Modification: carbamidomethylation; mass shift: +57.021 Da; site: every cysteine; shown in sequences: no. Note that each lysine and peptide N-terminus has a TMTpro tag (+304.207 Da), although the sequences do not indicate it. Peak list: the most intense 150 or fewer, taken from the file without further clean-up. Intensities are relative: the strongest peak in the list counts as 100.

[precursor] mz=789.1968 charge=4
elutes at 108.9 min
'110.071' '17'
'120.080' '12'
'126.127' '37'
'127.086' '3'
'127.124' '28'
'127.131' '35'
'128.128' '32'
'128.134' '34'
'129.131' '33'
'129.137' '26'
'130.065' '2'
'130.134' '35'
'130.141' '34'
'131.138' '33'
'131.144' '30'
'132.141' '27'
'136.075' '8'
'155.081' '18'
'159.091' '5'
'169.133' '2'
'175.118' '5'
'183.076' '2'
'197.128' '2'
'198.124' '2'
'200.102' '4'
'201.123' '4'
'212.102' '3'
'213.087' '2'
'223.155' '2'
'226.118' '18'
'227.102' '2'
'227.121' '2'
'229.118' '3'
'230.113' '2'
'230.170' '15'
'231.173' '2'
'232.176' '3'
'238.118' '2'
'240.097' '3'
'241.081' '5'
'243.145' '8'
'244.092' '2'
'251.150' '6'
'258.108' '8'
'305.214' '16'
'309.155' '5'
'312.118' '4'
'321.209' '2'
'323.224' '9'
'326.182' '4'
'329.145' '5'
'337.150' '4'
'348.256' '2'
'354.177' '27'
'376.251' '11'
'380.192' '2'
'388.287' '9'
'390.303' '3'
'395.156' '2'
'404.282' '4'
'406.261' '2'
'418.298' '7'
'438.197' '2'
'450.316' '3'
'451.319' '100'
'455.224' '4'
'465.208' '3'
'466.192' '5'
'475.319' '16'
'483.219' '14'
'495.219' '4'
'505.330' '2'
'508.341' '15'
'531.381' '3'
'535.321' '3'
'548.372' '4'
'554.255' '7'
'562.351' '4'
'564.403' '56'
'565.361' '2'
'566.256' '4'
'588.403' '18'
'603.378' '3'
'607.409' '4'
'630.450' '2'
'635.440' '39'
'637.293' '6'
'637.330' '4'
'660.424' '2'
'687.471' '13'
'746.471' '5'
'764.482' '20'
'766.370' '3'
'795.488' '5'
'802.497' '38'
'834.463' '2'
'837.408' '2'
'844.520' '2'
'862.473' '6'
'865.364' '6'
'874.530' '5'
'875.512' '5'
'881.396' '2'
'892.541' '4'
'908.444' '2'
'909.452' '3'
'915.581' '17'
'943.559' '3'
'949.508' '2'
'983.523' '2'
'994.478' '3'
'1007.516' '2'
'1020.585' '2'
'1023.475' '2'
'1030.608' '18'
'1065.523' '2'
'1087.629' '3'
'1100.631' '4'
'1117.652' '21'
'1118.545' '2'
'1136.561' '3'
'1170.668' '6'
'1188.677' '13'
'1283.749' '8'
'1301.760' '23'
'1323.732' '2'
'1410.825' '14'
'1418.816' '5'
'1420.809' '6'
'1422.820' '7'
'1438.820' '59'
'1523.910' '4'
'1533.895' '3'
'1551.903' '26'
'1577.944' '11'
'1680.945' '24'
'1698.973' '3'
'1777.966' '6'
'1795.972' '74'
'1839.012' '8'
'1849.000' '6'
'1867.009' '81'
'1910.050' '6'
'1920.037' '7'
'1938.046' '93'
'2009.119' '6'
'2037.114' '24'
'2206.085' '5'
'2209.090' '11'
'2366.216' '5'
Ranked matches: {"AVLVDLN[Deamidated]GTLHIEDAAVPGAQEALK": "confident"}
Modified residues: deamidation on N7
Chemical formula: C128[13C]14H235N31[15N]4O44
Monoisotopic mass: 3152.7578 Da
Mass error: +0.1 ppm
Bond coverage: 22 of 24
Source protein: Haloacid dehalogenase-like hydrolase domain-containing protein 2 (Hdhd2, Q3UGR5)
Location: 9-33
Observed mass: 3152.758 Da
Fragment assignments: y1 (451.319); y2 (564.403); y3 (635.440); y4 (764.482); y5 (892.541); y8 (1117.652); b1 (376.251); b2 (475.319); b3 (588.403); b4 (687.471); b5 (802.497); b6 (915.581); b7 (1030.608); b8 (1087.629); b9 (1188.677); b10 (1301.760); b11 (1438.820); b12 (1551.903); b13 (1680.945); b14 (1795.972); b15 (1867.009); b16 (1938.046); b17 (2037.114); y4-H2O (746.471); y5-H2O (874.530); y5-NH3 (875.512); y8-NH3 (1100.631); b9-H2O (1170.668); b10-H2O (1283.749); b11-H2O (1420.809); b12-H2O (1533.895); b14-H2O (1777.966); b15-H2O (1849.000); b16-H2O (1920.037); a1 (348.256); a11 (1410.825); a12 (1523.910); a15 (1839.012); a16 (1910.050); a17 (2009.119); PG-CO internal (127.086); PG internal (155.081); VP-CO internal (169.133); VP internal (197.128); AQ internal (200.102); DL-CO internal (201.123); LH-CO internal (223.155); PGA internal (226.118); DL internal (229.118); QE-CO internal (230.113); QE-H2O internal (240.097); LH internal (251.150); QE internal (258.108); AQE internal (329.145); PGAQ internal (354.177); HIE internal (380.192); PGAQE internal (483.219); HIED internal (495.219); PGAQEA internal (554.255); immonium H (110.071); cleaved tag (305.214); reporter ion (126.127); reporter ion (127.124); reporter ion (127.131); reporter ion (128.128); reporter ion (128.134); reporter ion (129.131); reporter ion (129.137); reporter ion (130.134); reporter ion (130.141); reporter ion (131.138); reporter ion (131.144); reporter ion (132.141); PGA internal M+1 (227.121)

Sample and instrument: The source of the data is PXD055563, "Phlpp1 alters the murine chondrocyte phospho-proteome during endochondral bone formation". Derived from Mus musculus. Conditions of this sample: material: chondrocytes; extract: total protein (unenriched); fraction: 01. The proteins were cleaved with trypsin. Acquisition instrument: Orbitrap Fusion Lumos.